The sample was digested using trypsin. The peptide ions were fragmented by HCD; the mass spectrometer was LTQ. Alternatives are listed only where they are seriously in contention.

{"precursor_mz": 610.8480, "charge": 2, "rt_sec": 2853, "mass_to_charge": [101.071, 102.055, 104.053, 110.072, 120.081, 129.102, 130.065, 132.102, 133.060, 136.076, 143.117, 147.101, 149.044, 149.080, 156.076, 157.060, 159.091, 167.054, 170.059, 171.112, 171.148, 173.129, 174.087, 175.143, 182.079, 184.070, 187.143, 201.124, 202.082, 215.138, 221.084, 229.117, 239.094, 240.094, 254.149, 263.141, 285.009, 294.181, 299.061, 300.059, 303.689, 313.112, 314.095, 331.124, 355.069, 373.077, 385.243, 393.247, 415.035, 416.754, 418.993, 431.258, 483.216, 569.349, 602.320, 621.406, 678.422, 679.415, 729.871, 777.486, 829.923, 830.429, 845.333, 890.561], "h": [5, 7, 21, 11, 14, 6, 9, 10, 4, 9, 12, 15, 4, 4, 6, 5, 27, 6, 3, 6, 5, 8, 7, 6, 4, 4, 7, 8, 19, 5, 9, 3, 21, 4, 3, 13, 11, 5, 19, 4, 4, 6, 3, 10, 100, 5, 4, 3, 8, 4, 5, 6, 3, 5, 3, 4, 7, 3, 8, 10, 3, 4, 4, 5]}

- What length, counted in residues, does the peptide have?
  Residues: 11.

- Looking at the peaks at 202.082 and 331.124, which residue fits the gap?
  Measured gap 129.042 versus residue mass 129.043: a match to glutamate (E).

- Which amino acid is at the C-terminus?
  Lysine, K.

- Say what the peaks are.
  y2 (294.181), y3 (393.247), y6 (678.422), y7 (777.486), y8 (890.561), b2 (202.082), b3 (331.124), y1-H2O (129.102), b2-H2O (184.070), b3-H2O (313.112), b3-NH3 (314.095), a2 (174.087), E immonium (102.055), F immonium (120.081)

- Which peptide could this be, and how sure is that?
  NSEIVTALVFK
Confidence in the match: 0.99
Runners-up: n/a

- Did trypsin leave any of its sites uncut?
  Zero.

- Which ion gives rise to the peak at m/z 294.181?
  m/z 294.181 = y2; the last 2 residues (FK), charge 1+.